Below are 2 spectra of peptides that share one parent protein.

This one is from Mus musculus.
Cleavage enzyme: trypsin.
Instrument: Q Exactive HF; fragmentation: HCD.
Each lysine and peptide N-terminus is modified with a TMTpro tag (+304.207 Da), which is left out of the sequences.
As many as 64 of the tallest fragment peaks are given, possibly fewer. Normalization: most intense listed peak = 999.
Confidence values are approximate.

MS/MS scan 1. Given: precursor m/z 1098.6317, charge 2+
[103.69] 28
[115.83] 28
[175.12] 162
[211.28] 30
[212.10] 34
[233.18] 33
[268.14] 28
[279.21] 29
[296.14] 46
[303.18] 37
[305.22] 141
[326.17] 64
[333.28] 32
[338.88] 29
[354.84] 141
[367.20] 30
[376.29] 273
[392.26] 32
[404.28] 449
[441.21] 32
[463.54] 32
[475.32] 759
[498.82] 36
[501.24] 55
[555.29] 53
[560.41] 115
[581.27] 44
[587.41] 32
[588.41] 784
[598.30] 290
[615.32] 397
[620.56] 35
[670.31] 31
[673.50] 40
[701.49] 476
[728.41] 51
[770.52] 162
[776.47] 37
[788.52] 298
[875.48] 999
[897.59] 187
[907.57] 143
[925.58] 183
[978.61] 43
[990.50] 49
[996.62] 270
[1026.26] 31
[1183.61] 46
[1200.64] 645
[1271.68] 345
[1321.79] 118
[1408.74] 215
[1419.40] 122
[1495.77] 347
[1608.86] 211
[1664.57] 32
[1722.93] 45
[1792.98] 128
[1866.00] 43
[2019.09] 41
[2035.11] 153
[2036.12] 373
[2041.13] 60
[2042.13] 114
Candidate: VALLSHAPLDFLPNTQR (prob. 0.99)
Interpreted peaks: 175.12 = y1 | 303.18 = y2 | 615.32 = y5 | 728.41 = y6 | 875.48 = y7 | 990.50 = y8 | 1200.64 = y10 | 1271.68 = y11 | 1408.74 = y12 | 1495.77 = y13 | 1608.86 = y14 | 1792.98 = y16 | 404.28 = b1 | 475.32 = b2 | 588.41 = b3 | 701.49 = b4 | 788.52 = b5 | 925.58 = b6 | 996.62 = b7 | 1321.79 = b10 | 501.24 = y4-NH3 | 598.30 = y5-NH3 | 1183.61 = y10-NH3 | 770.52 = b5-H2O | 907.57 = b6-H2O | 978.61 = b7-H2O | 376.29 = a1 | 560.41 = a3 | 673.50 = a4 | 897.59 = a6 | 212.10 = internal PN | 296.14 = internal SHA | 326.17 = internal PLD | 441.21 = internal PNTQ | 305.22 = tag ion

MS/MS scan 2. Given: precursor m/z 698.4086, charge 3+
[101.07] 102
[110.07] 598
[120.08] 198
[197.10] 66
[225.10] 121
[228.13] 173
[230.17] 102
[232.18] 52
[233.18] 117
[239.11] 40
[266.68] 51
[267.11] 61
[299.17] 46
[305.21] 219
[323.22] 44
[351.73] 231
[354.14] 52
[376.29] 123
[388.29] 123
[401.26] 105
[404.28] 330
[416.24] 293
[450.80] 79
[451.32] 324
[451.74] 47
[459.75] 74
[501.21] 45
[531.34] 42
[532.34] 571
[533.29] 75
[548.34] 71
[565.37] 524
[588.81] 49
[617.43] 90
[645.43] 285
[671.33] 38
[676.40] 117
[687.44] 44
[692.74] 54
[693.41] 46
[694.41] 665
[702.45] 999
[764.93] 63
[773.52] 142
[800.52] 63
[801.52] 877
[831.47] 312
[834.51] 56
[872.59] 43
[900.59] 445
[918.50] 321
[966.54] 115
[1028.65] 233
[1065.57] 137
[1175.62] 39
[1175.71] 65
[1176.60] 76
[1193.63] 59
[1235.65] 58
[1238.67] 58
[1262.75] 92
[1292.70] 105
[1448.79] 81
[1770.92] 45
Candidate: VQIGVVQFSHENK (prob. 0.99)
Interpreted peaks: 451.32 = y1 | 565.37 = y2 | 694.41 = y3 | 831.47 = y4 | 416.24 = y4++ | 918.50 = y5 | 459.75 = y5++ | 1065.57 = y6 | 533.29 = y6++ | 1193.63 = y7 | 1292.70 = y8 | 1448.79 = y10 | 404.28 = b1 | 532.34 = b2 | 645.43 = b3 | 702.45 = b4 | 801.52 = b5 | 900.59 = b6 | 1028.65 = b7 | 1175.71 = b8 | 1262.75 = b9 | 764.93 = b11++ | 548.34 = y2-NH3 | 676.40 = y3-H2O | 1175.62 = y7-H2O | 1176.60 = y7-NH3 | 588.81 = y7-NH3++ | 376.29 = a1 | 617.43 = a3 | 773.52 = a5 | 872.59 = a6 | 692.74 = prec-NH3+++ | 197.10 = internal SH-CO | 225.10 = internal SH | 228.13 = internal VQ | 239.11 = internal HE-CO | 267.11 = internal HE | 299.17 = internal QIG | 354.14 = internal SHE | 501.21 = internal FSHE | 101.07 = Imm-Q | 110.07 = Imm-H | 120.08 = Imm-F | 305.21 = tag ion

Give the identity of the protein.
Collagen alpha-6(VI) chain (Col6a6, Q8C6K9).